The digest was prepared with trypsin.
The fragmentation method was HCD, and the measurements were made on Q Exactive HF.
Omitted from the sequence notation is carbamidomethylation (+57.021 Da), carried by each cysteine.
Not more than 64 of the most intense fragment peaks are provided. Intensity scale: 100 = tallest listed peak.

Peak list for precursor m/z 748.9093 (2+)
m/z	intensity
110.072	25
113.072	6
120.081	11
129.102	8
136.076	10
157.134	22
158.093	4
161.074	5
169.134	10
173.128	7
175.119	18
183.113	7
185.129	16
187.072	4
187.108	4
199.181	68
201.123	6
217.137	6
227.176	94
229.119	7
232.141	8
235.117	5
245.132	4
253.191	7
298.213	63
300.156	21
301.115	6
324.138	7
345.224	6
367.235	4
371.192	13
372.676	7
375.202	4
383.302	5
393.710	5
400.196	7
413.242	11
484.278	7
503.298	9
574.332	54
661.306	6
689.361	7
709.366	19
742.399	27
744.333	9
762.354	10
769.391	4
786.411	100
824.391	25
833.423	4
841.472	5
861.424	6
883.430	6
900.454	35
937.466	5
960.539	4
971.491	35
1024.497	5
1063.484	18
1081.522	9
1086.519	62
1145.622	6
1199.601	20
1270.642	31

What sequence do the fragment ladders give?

From precursor m/z 748.9093 and charge 2+, the neutral mass comes to 1495.804 Da.

y series, C-terminal residue first, counted from water plus a proton (19.018):
y1 175.119: +156.101 = R
y2 232.141: +57.022 = G
y3 345.224: +113.083 = L/I
y5 503.298: +158.074 = possibly A + S, or G + T
y6 574.332: +71.034 = A
y7 689.361: +115.029 = D
y8 786.411: +97.050 = P
y9 900.454: +114.043 = N
y10 971.491: +71.037 = A
y11 1086.519: +115.028 = D
y12 1199.601: +113.082 = L/I
y13 1270.642: +71.041 = A
What remains between the final y ion and the whole peptide (MH+)? 226.17 = tentatively L/I + L/I

b ladder from the N-terminus, baseline proton = 1.007:
b2 227.176: +226.169 = tentatively L/I + L/I
b3 298.213: +71.037 = A

Together the steps give [gap 226.169]ALDANPDA[gap 158.074]LGR, with each open stretch written as its mass. L stands for leucine or isoleucine, which have the same mass.

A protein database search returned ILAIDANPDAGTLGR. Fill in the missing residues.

226.169 = IL (calculated 226.168)
158.074 = GT (calculated 158.069)
Total: 1495.799 Da calculated, 1495.804 Da from the precursor.

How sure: firm, 99%
Annotation: 157.134 [int LA-CO]; 158.093 [y1-NH3]; 175.119 [y1]; 185.129 [int LA]; 187.072 [int DA]; 199.181 [a2]; 201.123 [int ID-CO]; 227.176 [b2]; 229.119 [int ID]; 232.141 [y2]; 298.213 [b3]; 300.156 [int AID]; 301.115 [int DAN]; 345.224 [y3]; 371.192 [int AIDA]; 393.710 [y8++]; 413.242 [int LAID]; 503.298 [y5]; 574.332 [y6]; 689.361 [y7]; 769.391 [y8-NH3]; 786.411 [y8]; 883.430 [y9-NH3]; 900.454 [y9]; 971.491 [y10]; 1086.519 [y11]; 1199.601 [y12]; 1270.642 [y13]